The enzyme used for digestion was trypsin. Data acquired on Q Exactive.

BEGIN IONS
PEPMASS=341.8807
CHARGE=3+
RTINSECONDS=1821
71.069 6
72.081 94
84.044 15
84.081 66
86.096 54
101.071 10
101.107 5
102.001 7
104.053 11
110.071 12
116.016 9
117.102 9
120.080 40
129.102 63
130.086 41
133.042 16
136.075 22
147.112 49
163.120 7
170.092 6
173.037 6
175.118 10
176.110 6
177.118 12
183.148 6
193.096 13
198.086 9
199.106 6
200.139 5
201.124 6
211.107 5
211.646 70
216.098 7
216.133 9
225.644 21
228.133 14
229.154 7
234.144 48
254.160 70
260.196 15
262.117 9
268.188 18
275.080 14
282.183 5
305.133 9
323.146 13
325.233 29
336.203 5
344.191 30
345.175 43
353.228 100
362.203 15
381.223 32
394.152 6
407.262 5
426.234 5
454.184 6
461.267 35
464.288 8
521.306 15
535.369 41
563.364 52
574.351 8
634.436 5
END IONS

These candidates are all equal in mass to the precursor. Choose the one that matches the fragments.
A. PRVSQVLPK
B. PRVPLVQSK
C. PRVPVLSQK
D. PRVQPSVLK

(B)

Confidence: 99%
Fragment annotation:
- 147.11: y1
- 234.14: y2
- 362.20: y3
- 461.27: y4
- 574.35: y5
- 336.20: y6^2
- 254.16: b2
- 353.23: b3
- 177.12: b3^2
- 225.64: b4^2
- 563.36: b5
- 282.18: b5^2
- 129.10: y1-18
- 130.09: y1-17
- 216.13: y2-18
- 344.19: y3-18
- 345.18: y3-17
- 325.23: a3
- 535.37: a5
- 198.09: int QS-18
- 200.14: int VQ-28
- 216.10: int QS
- 228.13: int VQ
- 72.08: V immonium
- 84.04: Q-17 immonium
- 84.08: K-17 immonium
- 86.10: L/I immonium
- 101.07: Q immonium
- 101.11: K immonium